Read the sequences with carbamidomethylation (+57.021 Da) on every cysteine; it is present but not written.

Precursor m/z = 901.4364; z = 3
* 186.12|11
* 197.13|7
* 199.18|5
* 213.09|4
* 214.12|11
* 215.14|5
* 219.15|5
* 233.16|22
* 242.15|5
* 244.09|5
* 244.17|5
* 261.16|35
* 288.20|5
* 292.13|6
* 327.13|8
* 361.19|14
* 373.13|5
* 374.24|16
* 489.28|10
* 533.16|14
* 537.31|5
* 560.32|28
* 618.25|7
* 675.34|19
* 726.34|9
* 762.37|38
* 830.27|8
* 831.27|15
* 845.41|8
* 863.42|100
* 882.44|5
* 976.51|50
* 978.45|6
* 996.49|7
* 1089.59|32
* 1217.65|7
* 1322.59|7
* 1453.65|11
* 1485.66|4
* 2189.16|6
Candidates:
1. FLLYTN[Deamidated]ENPDNYQLITSDASNIR, probability 65%
2. FLLYTNEN[Deamidated]PDNYQLITSDASNIR, probability 15%
3. FLLYTNENPDN[Deamidated]YQLITSDASNIR, probability 10%
Positional isomers that this scan does not fully resolve.
Neutral mass: 2701.287 Da
Peak identities for the first candidate:
int IT-H2O	197.13
int PD	213.09
int IT	215.14
a2	233.16
int QL	242.15
int EN	244.09
b2	261.16
y2	288.20
int YQ	292.13
int NPD	327.13
b3	374.24
y4	489.28
b4	537.31
y5	560.32
int PDNYQ	618.25
y6	675.34
y7	762.37
y8-H2O	845.41
y8	863.42
y9	976.51
b8-H2O	978.45
y10	1089.59
y11	1217.65
b11	1322.59
b12	1485.66

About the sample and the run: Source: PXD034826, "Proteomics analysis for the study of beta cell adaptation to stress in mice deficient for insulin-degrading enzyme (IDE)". The material is from Mus musculus. Peptides were produced with trypsin as the protease. Recorded on timsTOF. Peaks come from MaxQuant's processed lists, in which most multiply charged fragments are given as 1+.